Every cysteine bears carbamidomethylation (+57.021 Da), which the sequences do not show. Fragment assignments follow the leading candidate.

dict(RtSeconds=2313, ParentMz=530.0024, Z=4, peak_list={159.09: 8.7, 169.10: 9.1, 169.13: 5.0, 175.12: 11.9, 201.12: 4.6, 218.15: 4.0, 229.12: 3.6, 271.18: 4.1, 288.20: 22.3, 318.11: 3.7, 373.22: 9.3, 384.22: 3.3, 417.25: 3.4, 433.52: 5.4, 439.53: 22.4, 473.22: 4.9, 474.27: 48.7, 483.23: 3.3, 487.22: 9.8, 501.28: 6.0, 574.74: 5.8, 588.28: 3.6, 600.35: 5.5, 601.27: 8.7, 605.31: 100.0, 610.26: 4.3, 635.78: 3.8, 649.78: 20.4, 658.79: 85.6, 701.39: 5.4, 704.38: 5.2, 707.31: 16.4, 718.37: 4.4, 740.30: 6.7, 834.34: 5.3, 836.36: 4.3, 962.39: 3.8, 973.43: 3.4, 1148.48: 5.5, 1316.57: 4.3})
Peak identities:
605.31 → y_5
658.79 → b_11^2
474.27 → y_4
439.53 → b_11^3
288.20 → y_2
649.78 → b_11-H2O^2
707.31 → b_12^2
175.12 → y_1
487.22 → b_8^2
169.10 → b_2
159.09 → Imm-W
601.27 → b_10^2
704.38 → y_6
201.12 → internal LD-CO
836.36 → b_7
1316.57 → b_11
271.18 → y_2-NH3
318.11 → internal MGE
229.12 → internal LD
588.28 → y_15^3
417.25 → y_3
973.43 → b_8
483.23 → b_4
Putative peptide: PAWQTHDHLDDPVMGELR
Confidence: 0.99
Also possible: none
Modified residues: none; Elemental formula: C92H137N27O29S; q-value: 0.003

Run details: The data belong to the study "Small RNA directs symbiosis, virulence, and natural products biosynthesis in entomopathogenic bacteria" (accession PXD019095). Species: Photorhabdus laumondii. Cleaved with trypsin. The instrument used was Q Exactive.